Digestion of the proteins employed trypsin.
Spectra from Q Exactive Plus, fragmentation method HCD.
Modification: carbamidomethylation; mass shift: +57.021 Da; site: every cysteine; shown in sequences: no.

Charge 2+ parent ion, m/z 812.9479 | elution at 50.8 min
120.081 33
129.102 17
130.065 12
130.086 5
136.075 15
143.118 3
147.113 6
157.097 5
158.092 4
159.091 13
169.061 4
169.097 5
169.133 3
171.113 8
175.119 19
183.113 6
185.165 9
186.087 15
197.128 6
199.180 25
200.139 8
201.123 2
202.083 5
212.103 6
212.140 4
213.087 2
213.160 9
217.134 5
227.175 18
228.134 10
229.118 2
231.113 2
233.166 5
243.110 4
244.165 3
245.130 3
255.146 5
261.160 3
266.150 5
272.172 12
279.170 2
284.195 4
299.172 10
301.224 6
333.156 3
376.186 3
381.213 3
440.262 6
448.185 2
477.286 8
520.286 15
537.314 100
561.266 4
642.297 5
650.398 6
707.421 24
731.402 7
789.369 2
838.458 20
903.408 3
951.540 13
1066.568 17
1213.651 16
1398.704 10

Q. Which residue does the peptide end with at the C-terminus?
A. R, arginine.

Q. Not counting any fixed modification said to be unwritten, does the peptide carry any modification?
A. The answer is no.

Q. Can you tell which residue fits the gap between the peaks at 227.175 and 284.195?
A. Gap: 57.020 | Match: glycine (G) | Residue mass: 57.021

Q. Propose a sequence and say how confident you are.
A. LLGQFDLMGIPPAPR
Estimated probability: 0.99

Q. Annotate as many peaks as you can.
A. 120.081 immonium F, 143.118 internal-LG-CO, 158.092 y1-NH3, 169.097 internal-PA, 171.113 internal-LG, 175.119 y1, 186.087 internal-GQ, 199.180 a2, 201.123 internal-DL-CO, 227.175 b2, 229.118 internal-DL, 245.130 internal-LM, 255.146 y2-NH3, 266.150 internal-PPA, 272.172 y2, 284.195 b3, 299.172 internal-LGQ, 333.156 internal-GQF, 376.186 internal-FDL, 440.262 y4, 448.185 internal-GQFD, 520.286 y5-NH3, 537.314 y5, 650.398 y6, 707.421 y7, 838.458 y8, 951.540 y9, 1066.568 y10, 1213.651 y11, 1398.704 y13

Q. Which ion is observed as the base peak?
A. The ion y5 gives the peak at m/z 537.314; it corresponds to the last 5 residues (PPAPR), charge 1+.

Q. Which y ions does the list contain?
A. y1, y2, y4, y5, y6, y7, y8, y9, y10, y11 and y13.

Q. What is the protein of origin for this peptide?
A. Chaperone protein DnaK (dnaK_1, A0A9W6GRY0, Methylocystis echinoides), residues 448 to 462.